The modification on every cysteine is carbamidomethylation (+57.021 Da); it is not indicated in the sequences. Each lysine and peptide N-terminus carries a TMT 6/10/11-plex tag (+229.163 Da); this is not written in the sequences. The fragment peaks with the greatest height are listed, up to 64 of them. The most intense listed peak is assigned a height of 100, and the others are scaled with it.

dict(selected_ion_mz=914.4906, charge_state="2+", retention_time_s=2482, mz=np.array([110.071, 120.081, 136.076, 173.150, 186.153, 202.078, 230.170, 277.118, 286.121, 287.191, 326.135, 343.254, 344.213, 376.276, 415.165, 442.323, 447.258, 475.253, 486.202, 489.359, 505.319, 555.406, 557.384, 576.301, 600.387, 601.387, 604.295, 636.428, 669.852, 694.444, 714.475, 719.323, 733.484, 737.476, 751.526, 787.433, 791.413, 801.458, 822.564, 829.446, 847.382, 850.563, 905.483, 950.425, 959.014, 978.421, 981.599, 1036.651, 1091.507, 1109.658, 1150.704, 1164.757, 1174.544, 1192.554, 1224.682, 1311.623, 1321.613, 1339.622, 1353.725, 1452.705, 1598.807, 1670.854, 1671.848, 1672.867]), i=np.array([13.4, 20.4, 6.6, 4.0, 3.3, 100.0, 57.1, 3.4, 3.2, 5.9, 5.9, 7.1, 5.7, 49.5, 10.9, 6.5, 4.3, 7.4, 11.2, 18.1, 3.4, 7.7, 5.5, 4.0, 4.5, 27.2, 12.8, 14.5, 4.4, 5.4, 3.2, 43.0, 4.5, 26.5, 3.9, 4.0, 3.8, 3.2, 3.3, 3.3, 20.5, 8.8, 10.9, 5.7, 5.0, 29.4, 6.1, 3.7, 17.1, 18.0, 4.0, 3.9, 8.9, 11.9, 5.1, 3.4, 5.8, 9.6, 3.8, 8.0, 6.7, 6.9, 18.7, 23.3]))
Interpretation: GGMEDQMITFLK
Posterior probability: 0.99
Chemical formula: C75[13C]8H136N16[15N]2O23S2 | Calculated monoisotopic mass: 1826.9676 Da | Precursor error: -0.5 ppm | Matched intensity: 57% | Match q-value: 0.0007 | Protein: DUF937 domain-containing protein (EU348_08315, A0A411DLC9) | Observed mass: 1826.967 Da
Assignments: 376.276 (y1), 489.359 (y2), 636.428 (y3), 737.476 (y4), 850.563 (y5), 981.599 (y6), 1109.658 (y7), 1224.682 (y8), 1353.725 (y9), 287.191 (b1), 344.213 (b2), 475.253 (b3), 604.295 (b4), 719.323 (b5), 847.382 (b6), 978.421 (b7), 1091.507 (b8), 1192.554 (b9), 1339.622 (b10), 1452.705 (b11), 1174.544 (b9-18), 1321.613 (b10-18), 447.258 (a3), 576.301 (a4), 950.425 (a7), 1311.623 (a10), 905.483 (precursor-18(2+)), 120.081 (imm. F), 230.170 (tag ion)

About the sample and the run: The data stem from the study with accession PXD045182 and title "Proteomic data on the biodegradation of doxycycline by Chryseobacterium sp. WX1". The biological source of the sample is Chryseobacterium sp. P567. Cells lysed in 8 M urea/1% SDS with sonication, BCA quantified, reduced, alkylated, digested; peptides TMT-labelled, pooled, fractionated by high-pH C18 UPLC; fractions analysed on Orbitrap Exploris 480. Experimental condition: strain: WX1; material: cells; time: 24 h; medium: doxycycline degradation medium. Peptides were produced with trypsin as the protease. The spectra come from Orbitrap Exploris 480, and fragmentation was by HCD.